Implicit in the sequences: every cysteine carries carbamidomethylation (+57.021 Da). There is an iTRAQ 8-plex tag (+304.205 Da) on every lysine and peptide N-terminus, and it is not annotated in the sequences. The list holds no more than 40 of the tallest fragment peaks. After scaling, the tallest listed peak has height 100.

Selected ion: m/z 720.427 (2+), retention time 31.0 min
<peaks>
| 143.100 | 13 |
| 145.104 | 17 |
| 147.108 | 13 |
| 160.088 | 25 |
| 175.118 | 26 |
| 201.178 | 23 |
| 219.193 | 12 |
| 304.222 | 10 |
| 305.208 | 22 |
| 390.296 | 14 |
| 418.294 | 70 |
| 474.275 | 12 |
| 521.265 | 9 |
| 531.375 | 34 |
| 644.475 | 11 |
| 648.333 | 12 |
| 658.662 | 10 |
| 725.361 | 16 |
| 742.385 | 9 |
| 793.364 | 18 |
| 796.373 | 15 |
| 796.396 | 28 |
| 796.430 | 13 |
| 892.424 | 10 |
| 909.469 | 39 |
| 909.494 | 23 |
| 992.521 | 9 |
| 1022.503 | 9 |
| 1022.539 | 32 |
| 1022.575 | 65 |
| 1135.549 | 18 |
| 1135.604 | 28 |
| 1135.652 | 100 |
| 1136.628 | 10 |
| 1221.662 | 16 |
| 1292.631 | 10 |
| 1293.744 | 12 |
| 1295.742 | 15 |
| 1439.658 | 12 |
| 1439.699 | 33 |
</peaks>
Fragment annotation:
175.118 → y1 +R
725.361 → y7
796.396 → y8 +A
909.469 → y9 +I
1022.575 → y10 +I
418.294 → b1 +L
531.375 → b2 +I
644.475 → b3 +I
390.296 → a1
Proposed peptide: LIIAGTSAYAR - near certain, 99%
PTMs: only the fixed ones
Elemental formula: C58[13C]7H110N17[15N]O18
Calculated monoisotopic mass: 1438.8451 Da
Share of listed intensity explained: 35%
Backbone bonds with an ion: 5 of 10
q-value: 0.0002
Observed mass: 1438.839 Da
Residues the ladder does not order: G5-A10

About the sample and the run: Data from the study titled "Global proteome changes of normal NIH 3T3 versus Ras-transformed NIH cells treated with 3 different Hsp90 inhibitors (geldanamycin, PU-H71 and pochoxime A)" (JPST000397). The analysed material came from Mus musculus. The sample: material: cultured fibroblast cells; time: 24 h treatment; medium: DMEM with 10% fetal bovine serum; mixed in run: normal NIH-3T3 and Ras-transformed NIH-3T3 cells treated with vehicle (DMSO), geldanamycin, PU-H71 or pochoxime A. Cleaved with trypsin. Instrument for these spectra: TripleTOF 5600.